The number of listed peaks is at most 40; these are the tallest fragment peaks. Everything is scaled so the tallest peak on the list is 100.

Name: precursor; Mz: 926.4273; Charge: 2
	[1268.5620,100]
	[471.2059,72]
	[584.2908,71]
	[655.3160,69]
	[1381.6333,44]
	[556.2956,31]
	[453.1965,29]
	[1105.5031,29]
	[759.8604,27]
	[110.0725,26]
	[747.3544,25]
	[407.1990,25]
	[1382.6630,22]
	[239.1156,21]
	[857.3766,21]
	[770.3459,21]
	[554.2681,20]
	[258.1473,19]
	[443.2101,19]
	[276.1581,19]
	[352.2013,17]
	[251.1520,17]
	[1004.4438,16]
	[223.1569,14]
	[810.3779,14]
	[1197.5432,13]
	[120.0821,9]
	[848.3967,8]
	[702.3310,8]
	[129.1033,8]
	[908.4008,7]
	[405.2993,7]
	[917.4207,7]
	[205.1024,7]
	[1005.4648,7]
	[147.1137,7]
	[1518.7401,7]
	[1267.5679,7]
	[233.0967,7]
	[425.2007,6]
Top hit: TMTHIYTFSN(+0.98)TFMEK
Estimated confidence: 99%
Could also be: none found
Modified residues: deamidation on N10; Monoisotopic mass: 1850.8219 Da; Matched intensity: 92%; Bond coverage: 13 of 14; Protein: E3 ubiquitin-protein ligase TRIM69 (TRIM69, Q86WT6); Location: 461-475; Residues the ladder does not order: T1-M2
Peak identities: 1268.5620: y(10), 471.2059: b(4), 584.2908: b(5), 655.3160: y(5), 1381.6333: y(11), 556.2956: a(5), 453.1965: b(4)-H2O, 1105.5031: y(9), 759.8604: y(12)(2+), 110.0725: imm H, 747.3544: b(6), 407.1990: y(3), 239.1156: internal TH, 857.3766: y(7), 770.3459: y(6), 554.2681: y(4), 258.1473: y(2)-H2O, 443.2101: a(4), 276.1581: y(2), 352.2013: internal THI, 251.1520: internal HI, 1004.4438: y(8), 223.1569: internal HI-CO, 810.3779: y(13)(2+), 1197.5432: b(10), 120.0821: imm F, 848.3967: b(7), 129.1033: y(1)-H2O, 917.4207: parent-H2O(2+), 205.1024: a(2), 147.1137: y(1), 233.0967: b(2)

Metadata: Sample from Homo sapiens. Digestion of the proteins employed trypsin. Fragmentation by HCD.